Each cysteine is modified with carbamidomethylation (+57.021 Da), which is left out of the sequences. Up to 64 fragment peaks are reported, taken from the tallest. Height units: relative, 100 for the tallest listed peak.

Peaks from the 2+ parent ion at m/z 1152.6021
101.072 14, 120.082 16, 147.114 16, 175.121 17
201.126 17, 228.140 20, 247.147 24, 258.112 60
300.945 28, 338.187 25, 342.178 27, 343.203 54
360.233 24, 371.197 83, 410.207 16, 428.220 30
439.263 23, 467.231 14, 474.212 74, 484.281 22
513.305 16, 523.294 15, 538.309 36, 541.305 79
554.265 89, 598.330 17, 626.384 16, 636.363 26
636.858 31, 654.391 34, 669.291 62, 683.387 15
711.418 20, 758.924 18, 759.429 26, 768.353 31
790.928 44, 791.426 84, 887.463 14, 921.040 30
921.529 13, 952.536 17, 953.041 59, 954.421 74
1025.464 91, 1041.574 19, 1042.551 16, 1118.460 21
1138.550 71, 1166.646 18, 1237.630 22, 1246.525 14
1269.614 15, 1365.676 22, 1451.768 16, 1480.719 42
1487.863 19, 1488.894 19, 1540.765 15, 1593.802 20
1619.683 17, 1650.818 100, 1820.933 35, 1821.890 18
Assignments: 101.072 (imm. Q) | 175.121 (y1+) | 258.112 (b3+) | 338.187 (y2+) | 343.203 (a4+) | 371.197 (b4+) | 467.231 (y3+) | 484.281 (b5+) | 513.305 (a6+) | 523.294 (b6-H2O+) | 541.305 (b6+) | 554.265 (y4+) | 654.391 (b7+) | 669.291 (y5+) | 711.418 (b8+) | 768.353 (y6+) | 954.421 (y8+) | 1025.464 (y9+) | 1138.550 (y10+) | 1166.646 (b12+) | 1237.630 (y11+) | 1365.676 (y12+) | 1480.719 (y13+) | 1593.802 (y14+) | 1650.818 (y15+) | 1820.933 (y17+)
Candidate: AADIIGIGLDQVIAGEVN[Deamidated]SEYR (confident, 99%)
Calculated mass: 2303.1645 Da
Error: +10.9 ppm
Backbone bonds with an ion: 18 of 21
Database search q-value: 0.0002
Neutral mass: 2303.190 Da
Stretches of unproven order: A1-D3, G15-E16

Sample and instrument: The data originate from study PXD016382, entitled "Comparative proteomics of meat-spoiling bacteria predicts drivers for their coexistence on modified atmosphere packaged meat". The sample: material: bacterial cells; medium: meat simulation medium; time: exponential growth phase. Proteins were proteolysed with trypsin. Fragment spectra were generated by HCD and measured on Q Exactive HF-X.